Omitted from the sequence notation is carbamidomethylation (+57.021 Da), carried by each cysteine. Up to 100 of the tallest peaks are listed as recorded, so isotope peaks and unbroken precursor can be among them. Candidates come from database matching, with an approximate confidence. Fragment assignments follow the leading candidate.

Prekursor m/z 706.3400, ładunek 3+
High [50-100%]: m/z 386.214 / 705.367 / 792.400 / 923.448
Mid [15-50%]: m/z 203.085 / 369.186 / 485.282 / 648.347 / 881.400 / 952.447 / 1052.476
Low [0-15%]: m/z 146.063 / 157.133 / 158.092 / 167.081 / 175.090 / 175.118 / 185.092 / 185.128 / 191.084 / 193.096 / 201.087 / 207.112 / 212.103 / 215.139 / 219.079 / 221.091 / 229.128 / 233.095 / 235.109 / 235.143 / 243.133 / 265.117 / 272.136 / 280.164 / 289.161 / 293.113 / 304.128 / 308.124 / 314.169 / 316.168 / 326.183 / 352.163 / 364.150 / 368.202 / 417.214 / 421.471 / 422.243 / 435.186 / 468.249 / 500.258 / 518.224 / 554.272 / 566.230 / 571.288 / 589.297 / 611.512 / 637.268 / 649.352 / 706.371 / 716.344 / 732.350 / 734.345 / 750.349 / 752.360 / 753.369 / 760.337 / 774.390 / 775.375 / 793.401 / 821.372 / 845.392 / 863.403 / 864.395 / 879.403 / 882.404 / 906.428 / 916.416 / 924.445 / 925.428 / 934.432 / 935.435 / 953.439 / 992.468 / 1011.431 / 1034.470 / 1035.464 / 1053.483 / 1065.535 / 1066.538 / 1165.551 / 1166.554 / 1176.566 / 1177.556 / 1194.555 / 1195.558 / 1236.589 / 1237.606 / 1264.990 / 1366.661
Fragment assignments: y1 +R = 175.118 | y2 +N = 289.161 | y3 +P = 386.214 | y4 +V = 485.282 | y5 +Y = 648.347 | y7 +SG = 792.400 | y8 +M = 923.448 | y9 +E = 1052.476 | y10 +L = 1165.551 | y11 +A = 1236.589 | b2 +MA = 203.085 | b3 +L = 316.168 | b4 +T = 417.214 | b6 +TA = 589.297 | b7 +Y = 752.360 | b8 +E = 881.400 | b9 +A = 952.447 | b10 +L = 1065.535 | b11 +E = 1194.555 | y1-NH3 = 158.092 | y2-NH3 = 272.136 | y3-H2O = 368.202 | y3-NH3 = 369.186 | y4-NH3 = 468.249 | y7-H2O = 774.390 | y7-NH3 = 775.375 | y8-NH3 = 906.428 | y9-H2O = 1034.470 | y9-NH3^2 = 518.224 | b5-H2O = 500.258 | b6-H2O = 571.288 | b7-H2O = 734.345 | b8-H2O = 863.403 | b9-H2O = 934.432 | b11-H2O = 1176.566 | a2 = 175.090 | a9 = 924.445 | internal AL-CO = 157.133 | internal AL = 185.128 | internal MS-CO = 191.084 | internal GY-CO = 193.096 | internal EA = 201.087 | internal PN = 212.103 | internal LT = 215.139 | internal MS = 219.079 | internal GY = 221.091 | internal LE = 243.133 | internal YE-CO = 265.117 | internal YE = 293.113 | internal SGY = 308.124 | internal EAL = 314.169 | internal AYE = 364.150 | internal AYEA = 435.186 | y5 isotope = 649.352 | b7 isotope = 753.369 | y7 isotope = 793.401 | b8 isotope = 882.404 | b9-H2O isotope = 935.435 | y9 isotope = 1053.483 | b10 isotope = 1066.538 | y10 isotope = 1166.554 | b11 isotope = 1195.558
Putative peptide: MALTTAYEALEMSGYVPNR
Probability: 99%
Other possibilities: none
Formula: C92H145N23O30S2 | Calculated monoisotopic mass: 2115.9969 Da | Precursor mass error: +0.6 ppm | Intensity explained: 78% | Bonds covered: 15 of 18 | Measured neutral mass: 2115.998 Da

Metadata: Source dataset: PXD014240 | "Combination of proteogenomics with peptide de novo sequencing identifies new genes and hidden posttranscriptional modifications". The sample derives from Sordaria macrospora. Proteogenomics study refining the genome annotation of the model fungus Sordaria macrospora by combining database searches, six-frame translation and de novo peptide sequencing. Wild-type mycelium was grown in different media (BMM, CM, SWG) and for different times (2 to 7 days) to cover developmental and physiological states, including detection of A-to-I RNA editing events. Experimental condition: strain: R19027 (wild type); genotype: wild type; genome: PRJNA391581; material: mycelium; time: 7 days; medium: BMM liquid medium; method: trypsin digestion, pH 8. Digestion protease: trypsin.